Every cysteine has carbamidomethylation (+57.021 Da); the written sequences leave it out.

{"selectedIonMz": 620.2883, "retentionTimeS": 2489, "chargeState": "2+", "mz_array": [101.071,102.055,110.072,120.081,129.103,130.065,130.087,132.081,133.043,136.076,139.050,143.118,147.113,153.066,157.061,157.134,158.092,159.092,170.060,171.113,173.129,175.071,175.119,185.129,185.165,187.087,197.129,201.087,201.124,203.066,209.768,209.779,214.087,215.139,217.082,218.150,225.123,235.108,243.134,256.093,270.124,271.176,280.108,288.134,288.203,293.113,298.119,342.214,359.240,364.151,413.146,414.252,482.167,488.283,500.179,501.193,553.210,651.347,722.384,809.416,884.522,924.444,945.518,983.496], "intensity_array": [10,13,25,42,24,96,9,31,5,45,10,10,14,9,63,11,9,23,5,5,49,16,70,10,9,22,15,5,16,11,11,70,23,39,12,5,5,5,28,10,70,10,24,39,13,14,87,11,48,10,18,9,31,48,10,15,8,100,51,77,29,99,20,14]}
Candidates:
1. EWDSAYEALR (almost certain, 99%)
PTMs: none
Monoisotopic mass: 1238.5568 Da
Matched intensity: 49%
Cleavages seen: 8 of 9
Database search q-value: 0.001
Fragment ions:
ion	m/z
a1	102.055
Imm-Y	136.076
internal AL-CO	157.134
y1-NH3	158.092
Imm-W	159.092
internal DS-CO	175.071
y1	175.119
internal AL	185.129
internal EA	201.087
internal DS	203.066
internal AY	235.108
y2-NH3	271.176
a2	288.134
y2	288.203
internal YE	293.113
b2-H2O	298.119
y3-NH3	342.214
y3	359.240
internal AYE	364.151
b3-H2O	413.146
y4	488.283
b4-H2O	500.179
y5	651.347
y6	722.384
y7	809.416
y8	924.444

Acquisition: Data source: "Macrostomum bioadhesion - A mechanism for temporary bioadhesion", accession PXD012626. The sample is from Macrostomum lignano. Footprint, tail tissue or PNA pull-down proteins reduced (DTT), alkylated (iodoacetamide), digested with trypsin, chymotrypsin, V8, LysC or LysN, ZipTip C18 cleanup; nano-HPLC C18 column coupled to Q Exactive. The sample: strain: DV1; material: tail tissue; extract: deglycosylated. Enzyme used for proteolysis: trypsin. Measured on Q Exactive (HCD).